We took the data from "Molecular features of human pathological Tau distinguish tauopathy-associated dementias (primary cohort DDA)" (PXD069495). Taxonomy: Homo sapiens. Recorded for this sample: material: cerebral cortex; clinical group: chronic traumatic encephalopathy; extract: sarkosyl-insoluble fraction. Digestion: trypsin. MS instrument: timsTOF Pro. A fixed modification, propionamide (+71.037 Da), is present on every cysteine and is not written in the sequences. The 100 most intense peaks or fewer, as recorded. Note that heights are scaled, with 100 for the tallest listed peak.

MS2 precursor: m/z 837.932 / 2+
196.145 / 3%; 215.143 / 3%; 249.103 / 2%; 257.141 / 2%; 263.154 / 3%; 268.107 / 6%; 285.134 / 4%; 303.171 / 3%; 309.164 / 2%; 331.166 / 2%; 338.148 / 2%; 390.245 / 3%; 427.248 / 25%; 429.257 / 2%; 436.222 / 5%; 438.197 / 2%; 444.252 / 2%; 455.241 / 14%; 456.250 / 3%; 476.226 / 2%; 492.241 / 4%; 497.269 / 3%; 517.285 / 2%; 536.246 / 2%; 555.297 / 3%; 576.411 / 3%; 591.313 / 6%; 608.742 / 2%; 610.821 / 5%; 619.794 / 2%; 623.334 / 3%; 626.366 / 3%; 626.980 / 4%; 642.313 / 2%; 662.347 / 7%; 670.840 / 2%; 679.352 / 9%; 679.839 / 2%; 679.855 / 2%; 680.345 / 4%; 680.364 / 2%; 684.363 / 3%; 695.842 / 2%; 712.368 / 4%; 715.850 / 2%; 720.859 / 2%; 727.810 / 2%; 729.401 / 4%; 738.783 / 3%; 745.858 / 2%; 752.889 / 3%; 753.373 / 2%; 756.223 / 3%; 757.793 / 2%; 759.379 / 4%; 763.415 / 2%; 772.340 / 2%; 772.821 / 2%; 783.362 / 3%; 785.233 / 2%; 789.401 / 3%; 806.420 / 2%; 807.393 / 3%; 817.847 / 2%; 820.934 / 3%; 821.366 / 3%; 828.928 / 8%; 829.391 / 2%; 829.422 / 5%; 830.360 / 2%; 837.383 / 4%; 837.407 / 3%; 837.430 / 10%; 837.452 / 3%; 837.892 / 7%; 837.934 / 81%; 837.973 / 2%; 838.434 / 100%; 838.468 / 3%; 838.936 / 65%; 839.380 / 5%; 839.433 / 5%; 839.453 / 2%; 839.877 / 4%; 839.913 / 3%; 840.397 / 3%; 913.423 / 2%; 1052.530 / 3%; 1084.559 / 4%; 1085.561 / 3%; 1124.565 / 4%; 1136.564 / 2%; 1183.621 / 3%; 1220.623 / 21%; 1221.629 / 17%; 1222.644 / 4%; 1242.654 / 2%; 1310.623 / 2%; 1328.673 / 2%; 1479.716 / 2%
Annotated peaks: y3-NH3 at 331.166, a4 at 427.248, b4 at 455.241, y5 at 492.241, y6 at 591.313, y13^2 at 610.821, b6 at 623.334, y7 at 662.347, y14-NH3^2 at 670.840, y14^2 at 679.352, y14^2 M+1 at 679.855, b7 at 680.345, b15-H2O^2 at 712.368, y15^2 at 752.889, y8-H2O at 807.393, p-H2O^2 at 828.928, p-H2O^2 M+1 at 829.422, p^2 at 837.934, p^2 M+1 at 838.434, p^2 M+2 at 838.936, p^2 M+3 at 839.433, y11 at 1052.530, b11 at 1084.559, b11 M+1 at 1085.561, b12 at 1183.621, y13 at 1220.623, y13 M+1 at 1221.629
ID: VAFHPAGGLYAVGSNSK
Match confidence: 99%
Modifications: none; Formula: C76H115N21O22; Calculated monoisotopic mass: 1673.8526 Da; Intensity explained: 66%; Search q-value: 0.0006; Organism: Homo sapiens; Precursor neutral mass: 1673.849 Da; Order not fixed by the main ion series: V1-A2, P5-A6, G8-Y10, G13-K17